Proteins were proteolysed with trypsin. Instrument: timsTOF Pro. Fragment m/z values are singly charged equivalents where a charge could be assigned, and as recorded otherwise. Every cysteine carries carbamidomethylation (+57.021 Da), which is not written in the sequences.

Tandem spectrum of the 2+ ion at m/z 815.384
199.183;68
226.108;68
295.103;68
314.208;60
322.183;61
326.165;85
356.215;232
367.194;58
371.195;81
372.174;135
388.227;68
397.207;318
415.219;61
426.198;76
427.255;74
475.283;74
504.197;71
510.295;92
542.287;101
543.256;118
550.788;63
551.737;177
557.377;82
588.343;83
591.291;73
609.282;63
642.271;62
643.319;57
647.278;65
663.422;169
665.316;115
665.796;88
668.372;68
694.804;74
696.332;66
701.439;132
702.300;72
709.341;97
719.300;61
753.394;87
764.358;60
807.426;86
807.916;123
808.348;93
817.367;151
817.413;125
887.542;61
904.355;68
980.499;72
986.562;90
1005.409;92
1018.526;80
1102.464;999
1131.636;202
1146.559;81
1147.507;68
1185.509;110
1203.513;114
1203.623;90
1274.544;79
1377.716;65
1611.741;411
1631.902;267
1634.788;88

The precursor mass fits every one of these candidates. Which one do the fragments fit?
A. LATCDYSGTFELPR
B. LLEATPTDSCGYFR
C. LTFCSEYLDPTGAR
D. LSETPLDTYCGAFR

The peptide is LLEATPTDSCGYFR (B). Series b and y, matched ions: 0 for A, 10 for B, 1 for C and 1 for D.

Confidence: secure, 99%
Assignments:
199.18 a2
322.18 y2
356.22 b3
371.20 int ATPT
415.22 int LEAT
427.26 b4
510.30 b5-H2O
551.74 y9^2+
702.30 y5
904.36 y7
1005.41 y8
1102.46 y9
1185.51 y10-H2O
1203.51 y10
1274.54 y11